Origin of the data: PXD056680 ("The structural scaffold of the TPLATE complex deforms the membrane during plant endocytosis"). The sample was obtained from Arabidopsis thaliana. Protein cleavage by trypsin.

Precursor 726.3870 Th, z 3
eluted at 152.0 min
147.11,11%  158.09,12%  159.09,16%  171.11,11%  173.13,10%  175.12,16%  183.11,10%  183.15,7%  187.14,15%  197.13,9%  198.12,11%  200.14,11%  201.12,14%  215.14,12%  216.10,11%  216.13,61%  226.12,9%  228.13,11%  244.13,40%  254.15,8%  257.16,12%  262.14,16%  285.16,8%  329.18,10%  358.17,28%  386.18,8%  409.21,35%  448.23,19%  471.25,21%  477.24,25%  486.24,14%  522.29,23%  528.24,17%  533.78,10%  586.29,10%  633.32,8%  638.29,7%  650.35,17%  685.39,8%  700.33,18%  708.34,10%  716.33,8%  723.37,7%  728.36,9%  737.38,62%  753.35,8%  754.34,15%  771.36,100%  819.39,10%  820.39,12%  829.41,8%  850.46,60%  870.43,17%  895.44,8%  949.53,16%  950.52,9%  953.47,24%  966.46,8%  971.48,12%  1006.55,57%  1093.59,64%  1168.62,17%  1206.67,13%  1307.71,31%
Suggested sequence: (cam)-SVNIDNAVTLSGVISQIFDK - weak, 60%; alternatively something else - weak, 40%
Measured neutral mass: 2176.139 Da
Peak labels: {"147.11": "y1", "171.11": "internal-AV", "173.13": "internal-VT-CO", "183.11": "internal-VT-H2O", "187.14": "internal-TL-CO", "197.13": "internal-TL-H2O", "200.14": "internal-NI-CO", "201.12": "internal-VT", "215.14": "internal-TL", "216.10": "internal-SQ", "216.13": "a2", "226.12": "b2-H2O", "228.13": "internal-NI", "244.13": "b2", "262.14": "y2", "285.16": "internal-NAV", "329.18": "internal-ISQ", "358.17": "b3", "409.21": "y3", "471.25": "b4", "522.29": "y4", "586.29": "b5", "633.32": "y5-NH3", "650.35": "y5", "700.33": "b6", "737.38": "y6", "753.35": "b7-H2O", "771.36": "b7", "850.46": "y7", "870.43": "b8", "949.53": "y8", "953.47": "b9-H2O", "971.48": "b9", "1006.55": "y9", "1093.59": "y10", "1206.67": "y11", "1307.71": "y12"}